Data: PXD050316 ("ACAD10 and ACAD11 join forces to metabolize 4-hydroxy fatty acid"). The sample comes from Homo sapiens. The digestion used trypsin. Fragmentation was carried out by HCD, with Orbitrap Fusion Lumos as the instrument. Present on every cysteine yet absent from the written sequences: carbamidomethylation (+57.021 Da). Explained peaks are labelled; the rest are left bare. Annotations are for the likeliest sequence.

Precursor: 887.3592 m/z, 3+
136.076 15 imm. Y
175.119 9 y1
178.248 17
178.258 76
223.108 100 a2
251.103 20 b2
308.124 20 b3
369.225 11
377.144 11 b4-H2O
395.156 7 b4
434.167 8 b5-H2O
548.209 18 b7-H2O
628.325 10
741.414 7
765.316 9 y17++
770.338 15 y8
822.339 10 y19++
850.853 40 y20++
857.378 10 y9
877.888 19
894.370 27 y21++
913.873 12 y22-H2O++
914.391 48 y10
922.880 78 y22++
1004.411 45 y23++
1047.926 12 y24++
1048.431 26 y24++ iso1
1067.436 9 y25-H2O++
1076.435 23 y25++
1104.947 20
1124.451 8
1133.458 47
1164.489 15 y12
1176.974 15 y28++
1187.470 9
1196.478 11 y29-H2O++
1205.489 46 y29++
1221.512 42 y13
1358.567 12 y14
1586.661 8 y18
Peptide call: SYGSGGGSYGSGGGGGGHGSYGSGSSSGGYR
Certainty: 99%
Mods: none
Chemical formula: C107H150N36O45
Monoisotopic mass: 2659.0556 Da
Precursor error: +0.1 ppm
Matched intensity: 76%
Bond coverage: 19 of 30
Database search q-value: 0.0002
Protein: Keratin, type II cytoskeletal 1 (KRT1, P04264)
Protein positions: 558-588
Taxon: Homo sapiens
Specificity: one end was not made by the enzyme
Order not shown by the fragments: S1-Y2, S20-Y21, G24-Y30